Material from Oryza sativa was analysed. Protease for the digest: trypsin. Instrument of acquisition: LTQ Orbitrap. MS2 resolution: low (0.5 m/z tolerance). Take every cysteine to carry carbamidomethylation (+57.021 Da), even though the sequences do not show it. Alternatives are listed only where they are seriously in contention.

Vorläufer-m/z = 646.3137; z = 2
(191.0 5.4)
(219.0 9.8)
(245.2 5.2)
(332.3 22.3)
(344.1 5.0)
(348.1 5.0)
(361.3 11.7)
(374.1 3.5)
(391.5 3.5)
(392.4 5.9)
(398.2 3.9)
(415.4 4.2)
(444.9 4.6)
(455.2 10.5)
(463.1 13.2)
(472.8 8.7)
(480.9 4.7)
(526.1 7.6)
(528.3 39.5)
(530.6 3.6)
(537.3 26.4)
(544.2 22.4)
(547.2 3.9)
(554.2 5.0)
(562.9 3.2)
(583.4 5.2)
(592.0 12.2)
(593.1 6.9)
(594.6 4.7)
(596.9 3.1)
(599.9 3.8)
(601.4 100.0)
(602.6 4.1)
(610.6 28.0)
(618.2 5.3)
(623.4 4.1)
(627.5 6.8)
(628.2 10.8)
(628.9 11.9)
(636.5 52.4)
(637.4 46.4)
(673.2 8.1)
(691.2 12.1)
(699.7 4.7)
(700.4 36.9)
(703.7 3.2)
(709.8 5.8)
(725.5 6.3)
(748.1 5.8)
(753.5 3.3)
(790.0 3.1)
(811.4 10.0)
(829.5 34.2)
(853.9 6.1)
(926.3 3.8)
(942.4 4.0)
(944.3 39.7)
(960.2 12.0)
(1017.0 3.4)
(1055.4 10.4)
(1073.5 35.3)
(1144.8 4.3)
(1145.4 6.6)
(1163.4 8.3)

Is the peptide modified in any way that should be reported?
No, nothing to report.

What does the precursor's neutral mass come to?
The neutral mass is 1290.613 Da, from (m/z − 1.00728) × 2.

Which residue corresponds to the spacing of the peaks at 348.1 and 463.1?
Observed 115.0, residue mass 115.0, matched to aspartate (D).

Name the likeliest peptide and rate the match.
AFEDEVGPDGKK
Match confidence: near certain, 99%

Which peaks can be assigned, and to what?
ion	m/z
y6	601.4
y9	944.3
y10-H2O 2+	528.3
y7	700.4
y10	1073.5
y8	829.5
y11 2+	610.6
y10 2+	537.3
y5	544.2
y3	332.3
b4	463.1
b5	592.0
b6	691.2
b9	960.2
y10-H2O	1055.4
y8-H2O	811.4
b2	219.0
y9 2+	472.8
b6-H2O	673.2
b11	1145.4
b7	748.1
a2	191.0
b3	348.1
y8 2+	415.4
b9-H2O	942.4
y9-H2O	926.3

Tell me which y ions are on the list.
y3, y5, y6, y7, y8, y9, y10 and y11.